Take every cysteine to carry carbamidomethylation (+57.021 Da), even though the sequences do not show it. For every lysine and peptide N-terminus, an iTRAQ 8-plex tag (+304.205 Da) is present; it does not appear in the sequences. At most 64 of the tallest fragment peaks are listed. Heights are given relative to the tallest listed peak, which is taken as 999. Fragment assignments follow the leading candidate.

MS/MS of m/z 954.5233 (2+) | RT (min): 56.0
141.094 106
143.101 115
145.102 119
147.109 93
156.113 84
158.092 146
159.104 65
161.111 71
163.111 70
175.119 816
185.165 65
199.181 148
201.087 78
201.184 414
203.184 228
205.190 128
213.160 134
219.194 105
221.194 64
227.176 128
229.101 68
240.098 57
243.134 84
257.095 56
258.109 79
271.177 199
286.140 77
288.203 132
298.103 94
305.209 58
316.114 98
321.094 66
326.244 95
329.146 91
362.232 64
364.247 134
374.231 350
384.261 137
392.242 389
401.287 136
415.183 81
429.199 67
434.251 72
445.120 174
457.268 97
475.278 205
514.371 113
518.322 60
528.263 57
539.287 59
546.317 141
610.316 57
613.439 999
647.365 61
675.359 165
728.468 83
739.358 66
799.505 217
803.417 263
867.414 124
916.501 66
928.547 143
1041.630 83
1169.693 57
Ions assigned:
158.092,y1-NH3+
175.119,y1+
185.165,int(VI-CO)
199.181,int(IL-CO)
201.087,int(AE)
213.160,int(VI)
227.176,int(IL)
240.098,int(EQ-H2O)
243.134,int(IE)
258.109,int(EQ)
271.177,y2-NH3+
286.140,int(ADV)
288.203,y2+
298.103,int(EAD-H2O)
305.209,whole tag
316.114,int(EAD)
326.244,int(VIL)
329.146,int(AEQ)
364.247,a1+
384.261,y3-NH3+
392.242,b1+
401.287,y3+
415.183,int(EADV)
429.199,int(IEAD)
475.278,b2-CH4SO+
514.371,y4+
546.317,b3-CH4SO+
610.316,b3+
613.439,y5+
675.359,b4-CH4SO+
728.468,y6+
739.358,b4+
799.505,y7+
803.417,b5-CH4SO+
867.414,b5+
916.501,b6-CH4SO+
928.547,y8+
1041.630,y9+
1169.693,y10+
Candidate peptides: {"SM[Oxidation]AEQIEADVILLR": "99%"}
Precursor error: -1.1 ppm; Intensity explained: 69%; Bond coverage: 12 of 13; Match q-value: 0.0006; Neutral mass: 1907.032 Da; Stretches of unproven order: M2-A3

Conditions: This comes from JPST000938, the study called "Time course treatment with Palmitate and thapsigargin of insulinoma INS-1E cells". Origin (species): Rattus rattus. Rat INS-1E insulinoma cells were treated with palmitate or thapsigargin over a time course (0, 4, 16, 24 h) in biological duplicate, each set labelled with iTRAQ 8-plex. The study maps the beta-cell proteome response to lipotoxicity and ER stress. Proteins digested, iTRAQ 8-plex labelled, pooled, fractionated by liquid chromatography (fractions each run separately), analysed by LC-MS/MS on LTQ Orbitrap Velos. Recorded for this sample: material: INS-1E insulinoma cells; strain: INS-1E. Proteolysis: trypsin. Instrument = LTQ Orbitrap Velos; fragmentation = HCD.